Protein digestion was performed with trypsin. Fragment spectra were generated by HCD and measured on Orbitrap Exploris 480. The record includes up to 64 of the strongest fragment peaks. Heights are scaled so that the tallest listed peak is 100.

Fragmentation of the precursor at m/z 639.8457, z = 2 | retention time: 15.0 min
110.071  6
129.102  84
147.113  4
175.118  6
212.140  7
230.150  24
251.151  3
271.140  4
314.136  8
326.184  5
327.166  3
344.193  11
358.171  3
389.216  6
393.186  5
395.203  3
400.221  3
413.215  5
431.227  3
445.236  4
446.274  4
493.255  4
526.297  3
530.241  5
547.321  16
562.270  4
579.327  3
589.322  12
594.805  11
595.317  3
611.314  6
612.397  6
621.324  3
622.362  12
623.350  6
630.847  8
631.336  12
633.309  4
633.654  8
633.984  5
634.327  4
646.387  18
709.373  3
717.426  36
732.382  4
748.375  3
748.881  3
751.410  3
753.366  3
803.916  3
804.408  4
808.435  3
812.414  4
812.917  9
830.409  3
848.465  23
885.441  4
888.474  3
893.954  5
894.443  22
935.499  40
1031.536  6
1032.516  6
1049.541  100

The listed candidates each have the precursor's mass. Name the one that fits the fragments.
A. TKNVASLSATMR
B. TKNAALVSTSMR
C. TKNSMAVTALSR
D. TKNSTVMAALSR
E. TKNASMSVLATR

The peptide is TKNSMAVTALSR (C).

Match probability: 99%
Marked peaks: 175.118 y1 | 446.274 y4 | 547.321 y5 | 646.387 y6 | 717.426 y7 | 848.465 y8 | 935.499 y9 | 1049.541 y10 | 589.322 y11++ | 230.150 b2 | 344.193 b3 | 431.227 b4 | 562.270 b5 | 633.309 b6 | 1031.536 y10-H2O | 1032.516 y10-NH3 | 212.140 b2-H2O | 326.184 b3-H2O | 327.166 b3-NH3 | 413.215 b4-H2O | 358.171 b7-NH3++ | 630.847 prec-H2O++ | 631.336 prec-NH3++